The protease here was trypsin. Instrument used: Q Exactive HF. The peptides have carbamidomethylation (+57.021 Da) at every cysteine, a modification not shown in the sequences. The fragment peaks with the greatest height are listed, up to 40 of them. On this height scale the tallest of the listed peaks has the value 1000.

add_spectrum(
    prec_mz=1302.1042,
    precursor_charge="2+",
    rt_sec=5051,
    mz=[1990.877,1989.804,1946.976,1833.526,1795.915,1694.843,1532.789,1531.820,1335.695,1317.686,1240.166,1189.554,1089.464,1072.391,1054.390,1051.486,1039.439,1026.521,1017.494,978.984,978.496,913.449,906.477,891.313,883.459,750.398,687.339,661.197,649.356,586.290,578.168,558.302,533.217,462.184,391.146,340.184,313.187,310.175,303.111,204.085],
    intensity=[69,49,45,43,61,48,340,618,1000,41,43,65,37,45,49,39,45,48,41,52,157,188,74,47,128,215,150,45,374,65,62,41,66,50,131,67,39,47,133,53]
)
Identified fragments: 310.175 -> y2 +YK; 649.356 -> y5 +PLE; 750.398 -> y6 +T; 906.477 -> y8 +GV; 1335.695 -> y12; 1531.820 -> y14 +PV; 1795.915 -> y16 +TY; 391.146 -> b3 +MVC; 462.184 -> b4 +A; 533.217 -> b5 +A; 1072.391 -> b9; 1317.686 -> y12-18; 891.313 -> b8-18; 1054.390 -> b9-18; 303.111 -> int(CAA); 340.184 -> int(PLE)
Possible identities:
- MVCAACDTYPVPGFQGVTPLEYK	0.90
Modifications: only the fixed ones | Monoisotopic mass: 2602.1906 Da | Backbone bonds with an ion: 10 of 22 | Precursor neutral mass: 2602.194 Da | Order not shown by the fragments: M1-C3, C6-D7, T8-Y9, P10-V11, P12-Q15, G16-V17, P19-E21, Y22-K23